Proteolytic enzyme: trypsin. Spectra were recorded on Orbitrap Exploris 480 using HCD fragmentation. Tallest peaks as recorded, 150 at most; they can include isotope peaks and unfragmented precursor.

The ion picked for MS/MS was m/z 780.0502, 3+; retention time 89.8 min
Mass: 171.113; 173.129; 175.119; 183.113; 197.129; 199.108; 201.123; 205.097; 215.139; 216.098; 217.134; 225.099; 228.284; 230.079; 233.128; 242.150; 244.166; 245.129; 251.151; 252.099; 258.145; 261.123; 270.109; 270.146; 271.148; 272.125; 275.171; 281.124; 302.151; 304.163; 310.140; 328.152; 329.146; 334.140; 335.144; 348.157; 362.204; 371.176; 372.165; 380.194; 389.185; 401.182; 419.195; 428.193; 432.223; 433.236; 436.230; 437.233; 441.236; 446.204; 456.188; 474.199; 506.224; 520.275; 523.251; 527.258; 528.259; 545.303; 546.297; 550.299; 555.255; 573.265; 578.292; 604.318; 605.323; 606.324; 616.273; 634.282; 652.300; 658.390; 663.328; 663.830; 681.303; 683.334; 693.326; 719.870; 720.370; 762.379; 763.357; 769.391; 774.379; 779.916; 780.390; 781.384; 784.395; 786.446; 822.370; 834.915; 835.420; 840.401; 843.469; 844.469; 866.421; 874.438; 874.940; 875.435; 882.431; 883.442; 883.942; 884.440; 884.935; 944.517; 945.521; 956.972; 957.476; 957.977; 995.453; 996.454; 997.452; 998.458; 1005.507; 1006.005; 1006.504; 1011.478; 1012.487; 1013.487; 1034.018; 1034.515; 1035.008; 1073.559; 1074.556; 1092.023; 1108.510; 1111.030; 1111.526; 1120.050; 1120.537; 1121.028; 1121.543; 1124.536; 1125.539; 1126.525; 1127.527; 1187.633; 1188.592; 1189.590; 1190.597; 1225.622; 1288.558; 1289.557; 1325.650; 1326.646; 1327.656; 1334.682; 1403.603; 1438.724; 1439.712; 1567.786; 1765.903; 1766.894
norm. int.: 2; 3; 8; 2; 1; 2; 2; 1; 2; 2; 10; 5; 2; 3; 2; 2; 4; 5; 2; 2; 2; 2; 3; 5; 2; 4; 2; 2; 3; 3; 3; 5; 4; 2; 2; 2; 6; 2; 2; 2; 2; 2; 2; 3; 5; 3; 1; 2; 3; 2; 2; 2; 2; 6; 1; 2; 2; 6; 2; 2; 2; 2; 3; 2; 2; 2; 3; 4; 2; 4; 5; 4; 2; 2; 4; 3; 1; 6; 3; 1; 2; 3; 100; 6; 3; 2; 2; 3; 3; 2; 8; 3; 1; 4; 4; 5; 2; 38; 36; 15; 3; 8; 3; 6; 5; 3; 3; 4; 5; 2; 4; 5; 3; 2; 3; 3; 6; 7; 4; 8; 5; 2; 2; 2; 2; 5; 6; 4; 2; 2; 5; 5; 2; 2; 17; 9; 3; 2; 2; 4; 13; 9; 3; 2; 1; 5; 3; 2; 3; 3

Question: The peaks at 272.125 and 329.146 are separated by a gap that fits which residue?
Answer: The difference is 57.021, which corresponds to glycine (G), residue mass 57.021.

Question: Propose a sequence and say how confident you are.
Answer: VGDGPFPTELHDETGQLLQER, 99%

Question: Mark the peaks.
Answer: 171.113 = int PT-CO, 175.119 = y1+, 199.108 = int PT, 217.134 = int PF-CO, 230.079 = int GDG, 242.150 = int QL, 245.129 = int PF, 251.151 = int LH, 270.109 = int DGP, 272.125 = b3+, 302.151 = int GPF, 304.163 = y2+, 310.140 = int PTE-H2O, 328.152 = int PTE, 329.146 = b4+, 380.194 = int ELH, 432.223 = y3+, 441.236 = int PTEL, 545.303 = y4+, 555.255 = b6-H2O+, 573.265 = b6+, 578.292 = int PTELH, 652.300 = b7-H2O+, 658.390 = y5+, 663.328 = y11++, 663.830 = y11++ 13C, 693.326 = int PTELHD, 719.870 = y12++, 720.370 = y12++ 13C, 774.379 = precursor-NH3+++, 784.395 = y13++, 786.446 = y6+, 834.915 = y14++, 835.420 = y14++ 13C, 843.469 = y7+, 844.469 = y7+ 13C, 874.438 = y15-H2O++, 874.940 = y15-H2O++ 13C, 875.435 = y15-H2O++ 13C2, 883.442 = y15++, 883.942 = y15++ 13C, 884.440 = y15++ 13C2, 884.935 = y15++ 13C3, 944.517 = y8+, 945.521 = y8+ 13C, 956.972 = y16++, 957.476 = y16++ 13C, 957.977 = y16++ 13C2, 1005.507 = y17++, 1006.005 = y17++ 13C, 1006.504 = y17++ 13C2, 1013.487 = b10+, 1034.018 = y18++, 1034.515 = y18++ 13C, 1035.008 = y18++ 13C2, 1073.559 = y9+, 1074.556 = y9+ 13C, 1111.030 = y20-H2O++, 1111.526 = y20-H2O++ 13C, 1120.050 = y20++, 1188.592 = y10+, 1189.590 = y10+ 13C, 1190.597 = y10+ 13C2, 1325.650 = y11+, 1326.646 = y11+ 13C, 1327.656 = y11+ 13C2, 1438.724 = y12+, 1567.786 = y13+, 1765.903 = y15+, 1766.894 = y15+ 13C

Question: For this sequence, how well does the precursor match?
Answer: Theory gives m/z 780.0485; the error is then +2.2 ppm.

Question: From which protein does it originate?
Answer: Adenylosuccinate synthetase (A0A8R2R9Y5), residues 299 to 319.

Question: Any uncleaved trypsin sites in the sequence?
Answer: Missed cleavages: none.

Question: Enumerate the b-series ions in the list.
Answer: b3, b4, b6 and b10.